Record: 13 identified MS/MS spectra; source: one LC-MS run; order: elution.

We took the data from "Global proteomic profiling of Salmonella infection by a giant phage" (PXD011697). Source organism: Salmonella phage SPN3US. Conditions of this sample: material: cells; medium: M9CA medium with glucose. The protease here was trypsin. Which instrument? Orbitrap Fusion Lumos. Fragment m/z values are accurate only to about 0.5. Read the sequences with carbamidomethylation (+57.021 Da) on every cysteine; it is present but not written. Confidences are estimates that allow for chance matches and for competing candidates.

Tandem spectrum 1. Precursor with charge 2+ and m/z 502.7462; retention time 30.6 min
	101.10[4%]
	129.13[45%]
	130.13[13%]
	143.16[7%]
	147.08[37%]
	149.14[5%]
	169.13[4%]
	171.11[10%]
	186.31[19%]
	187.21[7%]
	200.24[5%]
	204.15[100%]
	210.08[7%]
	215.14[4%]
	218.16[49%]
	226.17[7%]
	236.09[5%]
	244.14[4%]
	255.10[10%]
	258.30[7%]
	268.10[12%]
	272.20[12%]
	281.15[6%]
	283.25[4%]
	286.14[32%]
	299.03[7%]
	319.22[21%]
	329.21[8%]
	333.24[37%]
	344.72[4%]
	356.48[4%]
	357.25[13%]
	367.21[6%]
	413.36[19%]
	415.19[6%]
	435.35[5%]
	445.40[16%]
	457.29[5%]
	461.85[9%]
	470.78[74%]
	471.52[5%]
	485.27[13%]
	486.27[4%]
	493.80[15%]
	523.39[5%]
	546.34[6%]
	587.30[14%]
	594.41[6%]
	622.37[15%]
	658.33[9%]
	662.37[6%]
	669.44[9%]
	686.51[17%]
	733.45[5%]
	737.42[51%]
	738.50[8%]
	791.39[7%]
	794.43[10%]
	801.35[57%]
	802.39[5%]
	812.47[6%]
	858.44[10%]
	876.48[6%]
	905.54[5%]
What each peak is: 147.08 = y1+ +K | 204.15 = y2+ +G | 319.22 = y3+ +D | 733.45 = y7+ | 367.21 = y7++ | 445.40 = y8++ +R | 272.20 = b2+ +DR | 587.30 = b5+ +PM[Oxidation]A | 686.51 = b6+ +V | 801.35 = b7+ +D | 858.44 = b8+ +G | 129.13 = y1-H2O+ | 255.10 = b2-NH3+ | 669.44 = b6-NH3+ | 244.14 = a2+ | 658.33 = a6+ | 493.80 = precursor-H2O++ | 802.39 = b7+ M+1
Top candidate: DRPM[Oxidation]AVDGK
ID confidence: 99%
Elemental formula: C40H69N13O15S; Order not shown by the fragments: P3-A5

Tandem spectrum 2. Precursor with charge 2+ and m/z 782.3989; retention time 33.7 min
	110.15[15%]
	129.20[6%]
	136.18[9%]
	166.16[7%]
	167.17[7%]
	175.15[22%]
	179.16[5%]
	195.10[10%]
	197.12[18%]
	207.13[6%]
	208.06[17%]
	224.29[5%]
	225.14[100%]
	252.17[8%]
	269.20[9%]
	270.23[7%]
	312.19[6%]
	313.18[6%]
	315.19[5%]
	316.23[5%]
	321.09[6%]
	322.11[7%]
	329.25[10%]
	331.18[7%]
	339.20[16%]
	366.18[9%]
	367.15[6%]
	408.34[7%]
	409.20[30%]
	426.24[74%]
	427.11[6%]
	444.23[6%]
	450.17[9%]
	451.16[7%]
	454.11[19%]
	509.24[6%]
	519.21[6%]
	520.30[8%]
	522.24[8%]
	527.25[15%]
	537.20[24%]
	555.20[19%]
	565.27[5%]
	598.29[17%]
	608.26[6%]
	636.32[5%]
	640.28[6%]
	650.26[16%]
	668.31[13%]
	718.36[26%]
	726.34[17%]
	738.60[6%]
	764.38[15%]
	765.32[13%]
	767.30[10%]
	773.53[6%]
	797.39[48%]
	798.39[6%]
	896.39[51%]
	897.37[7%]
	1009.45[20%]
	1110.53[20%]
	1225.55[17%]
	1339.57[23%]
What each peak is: 175.15 = y1+ +R | 329.25 = y3+ +PG | 426.24 = y4+ +P | 527.25 = y5+ +T | 598.29 = y6+ +A | 726.34 = y7+ +Q | 797.39 = y8+ +A | 896.39 = y9+ +V | 1009.45 = y10+ +I | 1110.53 = y11+ +T | 1225.55 = y12+ +D | 1339.57 = y13+ +N | 225.14 = b2+ +SH | 339.20 = b3+ +N | 454.11 = b4+ +D | 555.20 = b5+ +T | 668.31 = b6+ +I | 767.30 = b7+ +V | 312.19 = y3-NH3+ | 408.34 = y4-H2O+ | 409.20 = y4-NH3+ | 509.24 = y5-H2O+ | 207.13 = b2-H2O+ | 321.09 = b3-H2O+ | 322.11 = b3-NH3+ | 537.20 = b5-H2O+ | 650.26 = b6-H2O+ | 197.12 = a2+ | 640.28 = a6+ | 773.53 = precursor-H2O++ | 110.15 = imm H | 427.11 = y4+ M+1 | 798.39 = y8+ M+1 | 897.37 = y9+ M+1
Top candidate: SHNDTIVAQATPPGR
ID confidence: 99%
Elemental formula: C65H106N22O23; Order not shown by the fragments: S1-H2, P13-G14

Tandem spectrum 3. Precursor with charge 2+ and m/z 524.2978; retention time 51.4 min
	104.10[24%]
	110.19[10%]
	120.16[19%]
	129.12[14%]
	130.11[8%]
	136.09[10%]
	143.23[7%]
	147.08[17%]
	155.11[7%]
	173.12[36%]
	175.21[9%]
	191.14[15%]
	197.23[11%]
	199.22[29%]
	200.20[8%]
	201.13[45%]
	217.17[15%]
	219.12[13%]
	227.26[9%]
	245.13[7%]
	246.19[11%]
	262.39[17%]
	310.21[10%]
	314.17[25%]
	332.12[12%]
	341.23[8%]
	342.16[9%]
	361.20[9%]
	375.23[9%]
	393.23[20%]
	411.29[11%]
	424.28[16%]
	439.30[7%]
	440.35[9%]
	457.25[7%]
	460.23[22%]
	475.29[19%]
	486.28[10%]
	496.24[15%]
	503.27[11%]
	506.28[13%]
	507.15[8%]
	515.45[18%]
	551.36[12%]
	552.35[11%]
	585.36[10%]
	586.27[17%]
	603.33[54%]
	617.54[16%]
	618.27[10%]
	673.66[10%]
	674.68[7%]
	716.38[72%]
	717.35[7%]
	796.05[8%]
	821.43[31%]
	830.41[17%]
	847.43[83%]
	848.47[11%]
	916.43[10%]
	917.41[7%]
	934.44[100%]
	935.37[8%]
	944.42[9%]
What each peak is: 147.08 = y1+ +K | 361.20 = y3+ +TI | 475.29 = y4+ +N | 603.33 = y5+ +Q | 716.38 = y6+ +L | 847.43 = y7+ +M | 424.28 = y7++ | 934.44 = y8+ +S | 201.13 = b2+ +LS | 332.12 = b3+ +M | 129.12 = y1-H2O+ | 457.25 = y4-H2O+ | 586.27 = y5-NH3+ | 830.41 = y7-NH3+ | 916.43 = y8-H2O+ | 314.17 = b3-H2O+ | 173.12 = a2+ | 515.45 = precursor-H2O++ | 104.10 = imm M | 717.35 = y6+ M+1 | 848.47 = y7+ M+1 | 935.37 = y8+ M+1
Top candidate: LSMLQNTIK
ID confidence: 99%
Elemental formula: C45H82N12O14S; Order not shown by the fragments: T7-I8

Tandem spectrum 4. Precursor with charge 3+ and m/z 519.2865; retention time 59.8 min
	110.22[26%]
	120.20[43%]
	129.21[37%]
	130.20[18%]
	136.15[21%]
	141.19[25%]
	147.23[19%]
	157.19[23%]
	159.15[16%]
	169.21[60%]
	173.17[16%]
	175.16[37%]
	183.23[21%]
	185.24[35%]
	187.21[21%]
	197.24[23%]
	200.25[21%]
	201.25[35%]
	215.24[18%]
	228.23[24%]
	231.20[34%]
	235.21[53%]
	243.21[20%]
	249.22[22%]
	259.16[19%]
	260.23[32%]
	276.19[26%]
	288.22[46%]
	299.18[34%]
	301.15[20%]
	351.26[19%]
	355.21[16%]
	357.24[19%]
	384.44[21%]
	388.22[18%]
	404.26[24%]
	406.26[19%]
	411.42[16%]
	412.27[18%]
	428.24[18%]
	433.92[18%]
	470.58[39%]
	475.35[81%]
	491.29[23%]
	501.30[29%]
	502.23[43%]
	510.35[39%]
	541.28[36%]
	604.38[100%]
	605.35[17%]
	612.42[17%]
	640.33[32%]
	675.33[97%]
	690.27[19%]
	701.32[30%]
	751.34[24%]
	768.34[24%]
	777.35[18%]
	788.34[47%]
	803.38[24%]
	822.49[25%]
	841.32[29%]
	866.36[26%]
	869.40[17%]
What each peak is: 175.16 = y1+ +R | 276.19 = y2+ +T | 404.26 = y3+ +Q | 475.35 = y4+ +A | 604.38 = y5+ +E | 675.33 = y6+ +A | 788.34 = y7+ +L | 185.24 = b2+ +IA | 299.18 = b3+ +N | 412.27 = b4+ +L | 640.33 = b6+ +EV | 259.16 = y2-NH3+ | 157.19 = a2+ | 612.42 = a6+ | 541.28 = b5+ or b10++ | 605.35 = y5+ M+1
Top candidate: IANLEVQLAEAQTR
ID confidence: 99%
Elemental formula: C66H114N20O23; Order not shown by the fragments: I1-A2, E5-V6

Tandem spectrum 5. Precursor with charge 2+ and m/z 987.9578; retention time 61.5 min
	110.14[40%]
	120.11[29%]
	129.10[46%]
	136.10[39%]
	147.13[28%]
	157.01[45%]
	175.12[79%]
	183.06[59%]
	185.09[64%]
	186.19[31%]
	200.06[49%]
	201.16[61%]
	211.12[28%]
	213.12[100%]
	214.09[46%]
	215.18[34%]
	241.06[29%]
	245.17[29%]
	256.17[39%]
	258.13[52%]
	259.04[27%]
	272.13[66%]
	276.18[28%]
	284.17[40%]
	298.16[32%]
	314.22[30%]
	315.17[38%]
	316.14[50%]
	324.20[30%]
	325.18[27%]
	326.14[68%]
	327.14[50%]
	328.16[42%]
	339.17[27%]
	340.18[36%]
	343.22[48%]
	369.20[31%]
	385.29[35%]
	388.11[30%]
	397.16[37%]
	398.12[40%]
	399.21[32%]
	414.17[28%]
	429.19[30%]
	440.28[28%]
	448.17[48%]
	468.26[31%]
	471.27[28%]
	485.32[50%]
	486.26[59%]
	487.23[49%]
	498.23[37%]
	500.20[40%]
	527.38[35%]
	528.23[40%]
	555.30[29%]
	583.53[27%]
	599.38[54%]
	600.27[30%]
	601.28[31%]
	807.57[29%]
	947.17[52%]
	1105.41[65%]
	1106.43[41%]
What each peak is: 175.12 = y1+ +R | 448.17 = y3+ +SW | 1105.41 = y10+ | 185.09 = b2+ +AI | 429.19 = b4+ +DE | 500.20 = b5+ +A | 272.13 = a3+ | 157.01 = a2+ or y1-H2O+ | 1106.43 = y10+ M+1
Top candidate: AIDEALEQSAPATDDSWR
ID confidence: 90%
Elemental formula: C83H127N23O33; Order not shown by the fragments: A1-I2, D3-E4, L6-Q8, S9-D15, S16-W17

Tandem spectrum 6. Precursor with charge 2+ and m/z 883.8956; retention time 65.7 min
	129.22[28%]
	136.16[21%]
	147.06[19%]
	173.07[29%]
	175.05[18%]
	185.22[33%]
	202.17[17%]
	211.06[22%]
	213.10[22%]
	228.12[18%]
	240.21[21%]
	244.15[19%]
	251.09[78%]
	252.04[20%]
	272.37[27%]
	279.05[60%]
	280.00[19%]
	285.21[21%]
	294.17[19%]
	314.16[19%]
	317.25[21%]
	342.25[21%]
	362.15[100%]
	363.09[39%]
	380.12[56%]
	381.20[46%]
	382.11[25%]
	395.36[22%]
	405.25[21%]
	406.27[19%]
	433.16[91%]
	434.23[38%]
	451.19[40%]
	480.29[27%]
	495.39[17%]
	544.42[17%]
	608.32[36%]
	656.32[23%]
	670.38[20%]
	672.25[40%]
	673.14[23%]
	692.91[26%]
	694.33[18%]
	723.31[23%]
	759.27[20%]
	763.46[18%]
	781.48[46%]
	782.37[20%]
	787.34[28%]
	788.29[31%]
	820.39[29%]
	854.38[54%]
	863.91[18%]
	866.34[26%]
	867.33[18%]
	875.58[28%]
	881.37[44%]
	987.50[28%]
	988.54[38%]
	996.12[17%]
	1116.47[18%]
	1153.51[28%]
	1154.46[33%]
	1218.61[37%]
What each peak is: 147.06 = y1+ +K | 294.17 = y2+ +M[Oxidation] | 381.20 = y3+ +S | 672.25 = y6+ +GAY | 787.34 = y7+ +D | 987.50 = y9+ +TV | 1116.47 = y10+ +E | 694.33 = y13++ +AVT | 279.05 = b2+ +DY | 380.12 = b3+ +T | 451.19 = b4+ +A | 881.37 = b8+ | 362.15 = b3-H2O+ | 433.16 = b4-H2O+ | 251.09 = a2+ | 136.16 = imm Y | 673.14 = y6+ M+1
Top candidate: DYTAVTETVDGAYSM[Oxidation]K
ID confidence: 99%
Elemental formula: C75H115N17O30S; Organism: Salmonella phage; Order not shown by the fragments: D1-Y2, V5-T6, G11-Y13

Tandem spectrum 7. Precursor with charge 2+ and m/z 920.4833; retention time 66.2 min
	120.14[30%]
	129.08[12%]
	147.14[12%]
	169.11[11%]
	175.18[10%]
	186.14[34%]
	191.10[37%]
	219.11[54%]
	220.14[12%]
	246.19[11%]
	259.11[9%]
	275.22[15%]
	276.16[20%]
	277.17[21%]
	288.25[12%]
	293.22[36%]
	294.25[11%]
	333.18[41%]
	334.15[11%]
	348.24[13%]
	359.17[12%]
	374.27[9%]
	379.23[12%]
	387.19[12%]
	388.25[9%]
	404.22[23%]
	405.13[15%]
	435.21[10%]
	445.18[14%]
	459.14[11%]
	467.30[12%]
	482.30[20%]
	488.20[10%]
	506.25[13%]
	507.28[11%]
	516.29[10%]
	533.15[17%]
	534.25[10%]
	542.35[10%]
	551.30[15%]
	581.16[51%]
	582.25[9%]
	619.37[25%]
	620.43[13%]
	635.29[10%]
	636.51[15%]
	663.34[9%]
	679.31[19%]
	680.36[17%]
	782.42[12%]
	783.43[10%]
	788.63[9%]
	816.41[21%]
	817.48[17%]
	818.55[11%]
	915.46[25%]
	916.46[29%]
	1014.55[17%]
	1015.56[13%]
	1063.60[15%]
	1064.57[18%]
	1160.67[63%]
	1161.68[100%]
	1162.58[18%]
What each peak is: 147.14 = y1+ +K | 246.19 = y2+ +V | 482.30 = y4+ +HV | 619.37 = y5+ +H | 782.42 = y6+ +Y | 1063.60 = y9+ +PAL | 1160.67 = y10+ +P | 581.16 = y10++ | 219.11 = b2+ +AF | 276.16 = b3+ +G | 404.22 = b4+ +Q | 551.30 = b5+ +F | 680.36 = b6+ +E | 129.08 = y1-H2O+ | 387.19 = b4-NH3+ | 663.34 = b6-NH3+ | 191.10 = a2+ | 120.14 = imm F | 620.43 = y5+ M+1
Top candidate: AFGQFEPPALYHHVVK
ID confidence: 99%
Elemental formula: C89H126N22O21; Order not shown by the fragments: A1-F2, P8-L10, H13-V14

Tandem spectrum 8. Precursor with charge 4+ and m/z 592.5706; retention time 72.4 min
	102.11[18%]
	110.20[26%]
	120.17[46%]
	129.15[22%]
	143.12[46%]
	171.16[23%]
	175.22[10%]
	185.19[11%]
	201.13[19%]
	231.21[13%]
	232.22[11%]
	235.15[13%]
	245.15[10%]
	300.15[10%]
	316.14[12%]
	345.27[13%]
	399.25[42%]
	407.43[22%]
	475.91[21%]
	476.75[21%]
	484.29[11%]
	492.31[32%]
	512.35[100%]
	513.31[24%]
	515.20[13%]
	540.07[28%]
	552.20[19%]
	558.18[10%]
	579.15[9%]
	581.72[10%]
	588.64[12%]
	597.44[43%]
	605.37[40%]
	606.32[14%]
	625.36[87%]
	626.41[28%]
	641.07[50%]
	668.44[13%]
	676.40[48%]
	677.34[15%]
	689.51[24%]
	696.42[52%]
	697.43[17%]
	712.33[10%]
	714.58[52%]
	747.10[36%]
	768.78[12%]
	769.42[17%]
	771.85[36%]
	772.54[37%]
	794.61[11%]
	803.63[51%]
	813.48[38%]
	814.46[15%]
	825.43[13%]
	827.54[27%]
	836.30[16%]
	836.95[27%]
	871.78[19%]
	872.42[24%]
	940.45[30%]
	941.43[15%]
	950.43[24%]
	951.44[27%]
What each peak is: 175.22 = y1+ +R | 345.27 = y3+ +LG | 492.31 = y4+ +F | 605.37 = y5+ +L | 676.40 = y6+ +A | 813.48 = y7+ +H | 407.43 = y7++ | 950.43 = y8+ +H | 475.91 = y8++ | 597.44 = y10++ +DK | 641.07 = y11++ +S | 714.58 = y12++ +F | 771.85 = y13++ +D | 515.20 = y13+++ | 836.30 = y14++ +E | 872.42 = y15++ +A | 399.25 = b3+ +RIE | 512.35 = b4+ +L | 625.36 = b5+ +L | 696.42 = b6+ +A | 825.43 = b7+ +E | 940.45 = b8+ +D | 129.15 = a1+ | 484.29 = a4+ | 668.44 = a6+ | 110.20 = imm H | 120.17 = imm F | 513.31 = b4+ M+1 | 606.32 = y5+ M+1 | 626.41 = b5+ M+1 | 677.34 = y6+ M+1 | 697.43 = b6+ M+1 | 814.46 = y7+ M+1 | 941.43 = b8+ M+1
Top candidate: RIELLAEDFSDKHHALFLGR
ID confidence: 99%
Elemental formula: C107H167N31O30; Order not shown by the fragments: R1-E3, D11-K12, L18-G19

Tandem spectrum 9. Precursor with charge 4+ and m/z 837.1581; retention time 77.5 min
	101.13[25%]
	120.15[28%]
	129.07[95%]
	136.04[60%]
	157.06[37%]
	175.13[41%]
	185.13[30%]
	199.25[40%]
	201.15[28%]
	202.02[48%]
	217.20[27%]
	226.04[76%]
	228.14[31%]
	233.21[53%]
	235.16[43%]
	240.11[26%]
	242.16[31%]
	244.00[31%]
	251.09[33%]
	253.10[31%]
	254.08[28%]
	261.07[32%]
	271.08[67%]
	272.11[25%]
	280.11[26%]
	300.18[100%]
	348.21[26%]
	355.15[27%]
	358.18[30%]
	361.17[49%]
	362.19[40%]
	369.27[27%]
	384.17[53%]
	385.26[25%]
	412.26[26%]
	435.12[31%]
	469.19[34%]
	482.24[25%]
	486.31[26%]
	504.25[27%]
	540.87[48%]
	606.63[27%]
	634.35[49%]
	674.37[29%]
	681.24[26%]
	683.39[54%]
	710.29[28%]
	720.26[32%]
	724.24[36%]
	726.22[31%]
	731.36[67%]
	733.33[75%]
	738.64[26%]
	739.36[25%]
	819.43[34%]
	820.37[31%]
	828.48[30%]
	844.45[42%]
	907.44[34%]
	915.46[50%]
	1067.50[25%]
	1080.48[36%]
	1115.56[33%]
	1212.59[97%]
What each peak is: 175.13 = y1+ +R | 361.17 = y3+ +EG | 634.35 = y6+ +SAD | 733.33 = y7+ +V | 1080.48 = y10+ +PHI | 540.87 = y10++ | 683.39 = y13++ +PTS | 202.02 = b2+ +NS | 157.06 = y1-H2O+ | 828.48 = y8-H2O+ | 271.08 = b3-H2O+ | 384.17 = b4-H2O+ | 482.24 = b5-NH3+ | 261.07 = a3+ | 907.44 = y17++ or y25+++ | 120.15 = imm F | 136.04 = imm Y
Top candidate: NSSLPQPYSAINPYTFAEPTSPHIVSADEGR
ID confidence: 90%
Elemental formula: C148H221N39O50; Order not shown by the fragments: N1-S2, S3-E18, P19-S21, P22-I24, S26-D28, E29-G30

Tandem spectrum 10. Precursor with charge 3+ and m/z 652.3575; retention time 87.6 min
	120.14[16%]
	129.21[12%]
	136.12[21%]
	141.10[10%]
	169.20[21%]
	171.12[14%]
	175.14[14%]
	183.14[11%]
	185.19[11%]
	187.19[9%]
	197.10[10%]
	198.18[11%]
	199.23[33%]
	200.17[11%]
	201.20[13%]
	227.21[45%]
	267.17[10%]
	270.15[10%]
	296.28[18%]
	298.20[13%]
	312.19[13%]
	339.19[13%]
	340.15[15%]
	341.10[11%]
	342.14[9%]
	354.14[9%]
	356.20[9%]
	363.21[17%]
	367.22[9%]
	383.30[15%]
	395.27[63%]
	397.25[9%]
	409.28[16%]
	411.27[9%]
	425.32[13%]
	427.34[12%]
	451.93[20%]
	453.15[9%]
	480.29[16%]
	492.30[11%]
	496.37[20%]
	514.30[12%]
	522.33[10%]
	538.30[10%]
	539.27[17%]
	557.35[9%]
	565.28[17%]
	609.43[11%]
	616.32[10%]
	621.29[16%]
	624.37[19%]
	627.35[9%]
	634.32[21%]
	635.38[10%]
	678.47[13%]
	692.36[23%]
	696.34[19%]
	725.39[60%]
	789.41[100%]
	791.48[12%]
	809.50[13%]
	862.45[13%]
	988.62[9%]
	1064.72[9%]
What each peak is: 175.14 = y1+ +R | 197.10 = y3++ +M[Oxidation]A | 492.30 = y4+ +V | 621.29 = y5+ +E | 692.36 = y6+ +A | 789.41 = y7+ +P | 395.27 = y7++ | 451.93 = y8++ +I | 565.28 = y10++ +PE | 227.21 = b2+ +II | 298.20 = b3+ +A | 427.34 = b4+ +E | 514.30 = b5+ +S | 627.35 = b6+ +I | 409.28 = b4-H2O+ | 609.43 = b6-H2O+ | 809.50 = b8-H2O+ | 199.23 = a2+ | 270.15 = a3+
Top candidate: IIAESISLPEIPAEVM[Oxidation]AR
ID confidence: 99%
Elemental formula: C86H147N21O28S; Order not shown by the fragments: S7-L8, P9-E10, M16-A17

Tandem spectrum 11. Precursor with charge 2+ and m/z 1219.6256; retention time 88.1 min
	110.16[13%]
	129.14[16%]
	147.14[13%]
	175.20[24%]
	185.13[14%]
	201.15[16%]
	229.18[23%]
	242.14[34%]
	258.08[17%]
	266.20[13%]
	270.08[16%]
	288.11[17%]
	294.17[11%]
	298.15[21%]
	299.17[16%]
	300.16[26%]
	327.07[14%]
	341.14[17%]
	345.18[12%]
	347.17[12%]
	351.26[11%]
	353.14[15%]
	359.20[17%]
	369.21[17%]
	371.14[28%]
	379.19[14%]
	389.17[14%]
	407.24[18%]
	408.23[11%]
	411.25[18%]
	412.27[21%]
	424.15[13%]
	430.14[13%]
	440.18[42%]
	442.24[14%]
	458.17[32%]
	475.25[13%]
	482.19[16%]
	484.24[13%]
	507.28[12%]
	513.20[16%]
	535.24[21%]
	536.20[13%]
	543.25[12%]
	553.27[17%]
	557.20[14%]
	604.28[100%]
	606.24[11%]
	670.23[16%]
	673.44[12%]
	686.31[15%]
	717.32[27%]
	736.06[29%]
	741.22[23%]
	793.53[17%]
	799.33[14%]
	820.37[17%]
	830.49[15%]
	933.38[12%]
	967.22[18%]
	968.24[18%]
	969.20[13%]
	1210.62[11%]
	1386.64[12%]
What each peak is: 147.14 = y1+ +K | 347.17 = y3+ +SI | 507.28 = y4+ +C | 604.28 = y5+ +P | 717.32 = y6+ +L | 830.49 = y7+ +I | 1386.64 = y13+ | 229.18 = b2+ +DI | 300.16 = b3+ +A | 371.14 = b4+ +A | 458.17 = b5+ +S | 129.14 = y1-H2O+ | 242.14 = y2-H2O+ | 353.14 = b4-H2O+ | 440.18 = b5-H2O+ | 553.27 = b6-H2O+ | 201.15 = a2+ | 430.14 = a5+ | 543.25 = a6+ | 1210.62 = precursor-H2O++
Top candidate: DIAASISSGSYPTAGMVILPCSIK
ID confidence: 90%
Elemental formula: C106H176N26O35S2; Order not shown by the fragments: D1-I2, I6-Y11, P12-V17, S22-I23

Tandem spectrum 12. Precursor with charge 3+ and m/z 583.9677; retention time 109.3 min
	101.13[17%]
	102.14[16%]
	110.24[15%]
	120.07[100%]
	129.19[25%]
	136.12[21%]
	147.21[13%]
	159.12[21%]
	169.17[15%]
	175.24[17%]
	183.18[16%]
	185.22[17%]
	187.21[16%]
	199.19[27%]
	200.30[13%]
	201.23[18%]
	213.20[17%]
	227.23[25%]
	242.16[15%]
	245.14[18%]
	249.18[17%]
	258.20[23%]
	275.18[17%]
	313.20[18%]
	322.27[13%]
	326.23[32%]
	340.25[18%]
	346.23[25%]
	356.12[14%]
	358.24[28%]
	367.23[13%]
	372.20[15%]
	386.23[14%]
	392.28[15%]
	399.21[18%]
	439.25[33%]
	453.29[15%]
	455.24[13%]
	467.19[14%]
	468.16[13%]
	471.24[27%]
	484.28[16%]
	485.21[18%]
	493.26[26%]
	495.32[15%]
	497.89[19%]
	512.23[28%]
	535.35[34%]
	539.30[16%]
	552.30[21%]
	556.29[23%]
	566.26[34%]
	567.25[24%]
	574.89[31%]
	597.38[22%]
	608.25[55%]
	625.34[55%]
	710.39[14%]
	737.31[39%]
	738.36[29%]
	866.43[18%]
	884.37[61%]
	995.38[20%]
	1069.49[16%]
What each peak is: 147.21 = y1+ +K | 275.18 = y2+ +Q | 346.23 = y3+ +A | 493.26 = y4+ +F | 608.25 = y5+ +D | 737.31 = y6+ +E | 884.37 = y7+ +F | 399.21 = b3+ +WPD | 512.23 = b4+ +I | 625.34 = b5+ +L | 866.43 = b7+ +LQ | 710.39 = a6+ | 120.07 = imm F
Top candidate: WPDILLQFEDFAQK
ID confidence: 99%
Elemental formula: C84H120N18O23; Order not shown by the fragments: W1-D3, L6-Q7

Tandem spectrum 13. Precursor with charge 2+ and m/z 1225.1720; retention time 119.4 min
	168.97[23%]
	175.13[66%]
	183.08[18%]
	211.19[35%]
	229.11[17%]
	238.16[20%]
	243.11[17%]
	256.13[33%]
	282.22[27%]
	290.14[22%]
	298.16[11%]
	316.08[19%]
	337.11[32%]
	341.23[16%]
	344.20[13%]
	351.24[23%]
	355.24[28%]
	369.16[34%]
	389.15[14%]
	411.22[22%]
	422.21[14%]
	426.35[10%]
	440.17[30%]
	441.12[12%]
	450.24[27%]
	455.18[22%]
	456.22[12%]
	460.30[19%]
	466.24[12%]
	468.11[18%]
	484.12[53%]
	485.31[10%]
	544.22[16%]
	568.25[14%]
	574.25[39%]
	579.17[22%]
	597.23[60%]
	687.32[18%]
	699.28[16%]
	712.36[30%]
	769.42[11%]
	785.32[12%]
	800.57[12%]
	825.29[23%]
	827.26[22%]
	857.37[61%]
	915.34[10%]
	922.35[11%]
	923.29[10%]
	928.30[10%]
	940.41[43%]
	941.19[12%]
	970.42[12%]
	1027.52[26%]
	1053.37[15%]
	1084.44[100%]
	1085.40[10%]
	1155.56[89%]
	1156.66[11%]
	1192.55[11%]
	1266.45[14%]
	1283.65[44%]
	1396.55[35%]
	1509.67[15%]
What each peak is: 175.13 = y1+ +R | 290.14 = y2+ +D | 389.15 = y3+ +V | 460.30 = y4+ +A | 574.25 = y5+ +N | 687.32 = y6+ +L | 800.57 = y7+ +L | 857.37 = y8+ +G | 970.42 = y9+ +I | 1027.52 = y10+ +G | 1084.44 = y11+ +G | 1155.56 = y12+ +A | 1283.65 = y13+ +Q | 1396.55 = y14+ +L | 1509.67 = y15+ +L | 211.19 = b2+ +LP | 282.22 = b3+ +A | 369.16 = b4+ +S | 468.11 = b5+ +V | 597.23 = b6+ +E | 825.29 = b8+ +LD | 940.41 = b9+ +D | 1053.37 = b10+ +L | 351.24 = b4-H2O+ | 450.24 = b5-H2O+ | 579.17 = b6-H2O+ | 922.35 = b9-H2O+ | 183.08 = a2+ | 341.23 = a4+ | 440.17 = a5+ | 1085.40 = y11+ M+1 | 1156.66 = y12+ M+1
Top candidate: LPASVELDDLLQAGGIGLLNAVDR
ID confidence: 99%
Elemental formula: C107H181N29O36; Order not shown by the fragments: L1-P2, L7-D8